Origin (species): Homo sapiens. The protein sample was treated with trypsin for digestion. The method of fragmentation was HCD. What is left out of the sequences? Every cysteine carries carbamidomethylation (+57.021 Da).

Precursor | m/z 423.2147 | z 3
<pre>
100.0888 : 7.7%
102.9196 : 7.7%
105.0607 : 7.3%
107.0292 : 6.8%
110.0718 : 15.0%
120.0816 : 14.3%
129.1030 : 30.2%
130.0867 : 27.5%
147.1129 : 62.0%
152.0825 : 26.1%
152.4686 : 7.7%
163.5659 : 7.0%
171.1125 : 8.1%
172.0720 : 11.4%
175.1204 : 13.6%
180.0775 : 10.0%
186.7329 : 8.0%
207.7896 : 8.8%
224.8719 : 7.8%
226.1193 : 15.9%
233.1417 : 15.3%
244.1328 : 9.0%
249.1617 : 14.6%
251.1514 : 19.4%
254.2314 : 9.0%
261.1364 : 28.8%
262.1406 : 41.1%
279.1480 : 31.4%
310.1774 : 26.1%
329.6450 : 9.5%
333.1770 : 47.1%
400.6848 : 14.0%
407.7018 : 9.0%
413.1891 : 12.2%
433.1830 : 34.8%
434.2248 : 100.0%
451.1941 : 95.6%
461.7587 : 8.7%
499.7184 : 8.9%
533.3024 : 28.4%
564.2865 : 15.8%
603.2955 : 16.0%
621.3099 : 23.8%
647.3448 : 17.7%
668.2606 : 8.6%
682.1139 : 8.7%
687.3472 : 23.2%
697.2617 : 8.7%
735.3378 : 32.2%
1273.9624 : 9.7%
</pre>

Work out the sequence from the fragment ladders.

For the precursor at m/z 423.2147 in charge state 3+, the neutral mass is 1266.622 Da.

In the y series, reading runs from the C-terminus and begins at water plus a proton (19.018):
y1 147.1129: +128.0951 = K
y2 262.1406: +115.0277 = D
y3 333.1770: +71.0364 = A
y4 434.2248: +101.0478 = T
y5 533.3024: +99.0776 = V
y6 647.3448: +114.0424 = N
Beyond the last y ion, up to the whole peptide (MH+): 620.28 = an open gap

Series: b; read from: N-terminus; start: a proton (1.007):
b1 180.0775: +179.0702 = H with the terminal +42.01
b2 279.1480: +99.0705 = V
b4 451.1941: +172.0461 = a gap (could be D + G, in either order)
b5 564.2865: +113.0924 = L/I
b6 621.3099: +57.0234 = G
b7 735.3378: +114.0279 = N

Together the steps give (ac)-HV<172.0461>LGNVTADK, with each open stretch written as its mass. L stands for leucine or isoleucine, which have the same mass.

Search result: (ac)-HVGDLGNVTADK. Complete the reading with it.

172.0461 = GD (calculated 172.048)
The whole peptide comes to 1266.620 Da, against 1266.622 measured.

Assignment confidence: 0.99
Peak annotations:
m/z 147.1129: y1
m/z 262.1406: y2
m/z 333.1770: y3
m/z 434.2248: y4
m/z 533.3024: y5
m/z 647.3448: y6
m/z 180.0775: b1
m/z 279.1480: b2
m/z 451.1941: b4
m/z 564.2865: b5
m/z 621.3099: b6
m/z 735.3378: b7
m/z 129.1030: y1-H2O
m/z 130.0867: y1-NH3
m/z 244.1328: y2-H2O
m/z 261.1364: b2-H2O
m/z 433.1830: b4-H2O
m/z 603.2955: b6-H2O
m/z 152.0825: a1
m/z 251.1514: a2
m/z 171.1125: internal LG
m/z 172.0720: internal GN
m/z 110.0718: imm(H)